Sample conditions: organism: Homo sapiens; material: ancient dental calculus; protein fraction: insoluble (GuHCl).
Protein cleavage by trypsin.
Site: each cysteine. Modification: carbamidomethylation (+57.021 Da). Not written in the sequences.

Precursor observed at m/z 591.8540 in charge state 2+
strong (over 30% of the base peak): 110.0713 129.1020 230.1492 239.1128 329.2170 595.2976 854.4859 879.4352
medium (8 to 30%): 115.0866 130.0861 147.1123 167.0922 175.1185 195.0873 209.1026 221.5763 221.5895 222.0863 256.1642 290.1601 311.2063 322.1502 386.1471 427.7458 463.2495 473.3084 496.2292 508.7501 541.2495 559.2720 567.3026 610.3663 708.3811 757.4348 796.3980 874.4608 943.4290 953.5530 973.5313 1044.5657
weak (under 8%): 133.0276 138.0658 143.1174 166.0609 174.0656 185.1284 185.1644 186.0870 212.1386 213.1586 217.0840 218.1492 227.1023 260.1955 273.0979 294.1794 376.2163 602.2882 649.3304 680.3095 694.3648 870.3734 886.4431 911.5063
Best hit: TKVPFHNVIK 0.99
PTMs: none | Share of listed intensity explained: 51% | Bonds covered: 7 of 9
Fragment annotation: {"147.1123": "y1", "260.1955": "y2", "473.3084": "y4", "610.3663": "y5", "757.4348": "y6", "854.4859": "y7", "427.7458": "y7++", "953.5530": "y8", "230.1492": "b2", "329.2170": "b3", "129.1020": "y1-H2O", "130.0861": "y1-NH3", "212.1386": "b2-H2O", "311.2063": "b3-H2O", "496.2292": "int. PFHN", "595.2976": "int. PFHNV", "708.3811": "int. PFHNVI", "110.0713": "H immonium"}